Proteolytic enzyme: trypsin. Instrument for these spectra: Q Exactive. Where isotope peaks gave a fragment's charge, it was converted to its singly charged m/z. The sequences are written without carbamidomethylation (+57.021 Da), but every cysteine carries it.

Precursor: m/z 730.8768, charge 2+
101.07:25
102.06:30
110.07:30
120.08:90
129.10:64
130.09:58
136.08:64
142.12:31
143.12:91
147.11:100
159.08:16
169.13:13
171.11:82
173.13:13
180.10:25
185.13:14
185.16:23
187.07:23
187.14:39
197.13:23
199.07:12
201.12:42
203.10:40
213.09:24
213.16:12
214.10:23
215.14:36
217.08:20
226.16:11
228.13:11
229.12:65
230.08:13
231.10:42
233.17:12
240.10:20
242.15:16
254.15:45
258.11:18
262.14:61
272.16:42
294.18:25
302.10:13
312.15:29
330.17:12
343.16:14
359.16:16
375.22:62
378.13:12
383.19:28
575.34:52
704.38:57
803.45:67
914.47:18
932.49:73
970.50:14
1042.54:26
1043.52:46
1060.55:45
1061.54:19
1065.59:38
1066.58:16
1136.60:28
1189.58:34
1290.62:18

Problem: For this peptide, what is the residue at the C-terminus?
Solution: K, lysine.

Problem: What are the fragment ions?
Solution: immonium Q at 101.07, immonium E at 102.06, y1-H2O at 129.10, y1-NH3 at 130.09, a2 at 143.12, y1 at 147.11, b2 at 171.11, int(SI-CO) at 173.13, int(LT-CO) at 187.14, int(LT-H2O) at 197.13, int(ES-H2O) at 199.07, int(SI) at 201.12, int(TE-CO) at 203.10, int(TE-H2O) at 213.09, int(LT) at 215.14, int(ES) at 217.08, int(EV) at 229.12, int(TE) at 231.10, int(EQ-H2O) at 240.10, b3-H2O at 254.15, int(EQ) at 258.11, y2 at 262.14, b3 at 272.16, int(ESI-H2O) at 312.15, int(ESI) at 330.17, int(TEQ) at 359.16, y3 at 375.22, b4-H2O at 383.19, y5 at 575.34, y6 at 704.38, y7 at 803.45, y8 at 932.49, y9-H2O at 1042.54, y9-NH3 at 1043.52, y9 at 1060.55, y10 at 1189.58

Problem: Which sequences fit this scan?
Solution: {"GLTEQEVESILDK": 0.99}

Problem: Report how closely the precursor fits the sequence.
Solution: The theoretical m/z is 730.8776, which gives an error of -1.1 ppm.

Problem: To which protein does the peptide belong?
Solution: Cullin-3A (cul3a, F6NVK8), residues 408 to 420 (not unique: other genes encoding it, 1).

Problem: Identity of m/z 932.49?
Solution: The peak at m/z 932.49 is assigned to y8, which represents the last 8 residues (EVESILDK), charge 1+.

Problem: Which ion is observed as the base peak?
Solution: m/z 147.11 is identified as y1, representing the last residue (K), charge 1+.